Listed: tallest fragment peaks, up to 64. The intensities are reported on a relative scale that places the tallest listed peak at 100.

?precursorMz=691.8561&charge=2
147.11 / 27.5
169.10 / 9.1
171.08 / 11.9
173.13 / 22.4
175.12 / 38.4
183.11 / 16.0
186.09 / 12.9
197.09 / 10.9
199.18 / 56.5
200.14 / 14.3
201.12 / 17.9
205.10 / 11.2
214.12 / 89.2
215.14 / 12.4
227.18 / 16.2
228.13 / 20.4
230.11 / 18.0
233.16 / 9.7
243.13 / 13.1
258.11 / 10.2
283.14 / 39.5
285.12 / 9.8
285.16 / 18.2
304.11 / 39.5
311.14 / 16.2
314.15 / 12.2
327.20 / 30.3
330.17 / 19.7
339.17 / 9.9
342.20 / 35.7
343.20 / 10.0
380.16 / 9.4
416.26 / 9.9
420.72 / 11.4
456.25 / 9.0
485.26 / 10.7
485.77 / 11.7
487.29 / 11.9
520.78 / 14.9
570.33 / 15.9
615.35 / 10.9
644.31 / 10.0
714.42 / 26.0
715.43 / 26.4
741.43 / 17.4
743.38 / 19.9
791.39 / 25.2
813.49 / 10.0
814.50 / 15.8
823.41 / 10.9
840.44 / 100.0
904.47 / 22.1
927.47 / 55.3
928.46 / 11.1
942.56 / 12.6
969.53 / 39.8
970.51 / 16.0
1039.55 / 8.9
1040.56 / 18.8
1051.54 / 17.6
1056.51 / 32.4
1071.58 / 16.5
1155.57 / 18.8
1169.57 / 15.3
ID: VNLESPGPERVW
Certainty: 99%
Modified residues: none
From protein: Neurosecretory protein VGF (VGF, P86435)
Residues: 196-207
Measured neutral mass: 1381.698 Da
Stretches of unproven order: V1-N2, G7-V11
Matched peaks: b2-NH3 (197.09), y1 (205.10), b2 (214.12), b3 (327.20), LES internal (330.17), SPGP internal (339.17), y7^2 (420.72), b4 (456.25), y6 (743.38), y7-NH3 (823.41), y7 (840.44), y8 (927.47), y9 (1056.51)

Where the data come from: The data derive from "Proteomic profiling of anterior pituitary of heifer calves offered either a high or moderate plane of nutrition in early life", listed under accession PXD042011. The sample under study is from Bos taurus. Recorded for this sample: material: anterior pituitary; time: 21 weeks of age. The peptides come from proteins digested with trypsin. MS instrument: Q Exactive HF | fragmentation: HCD.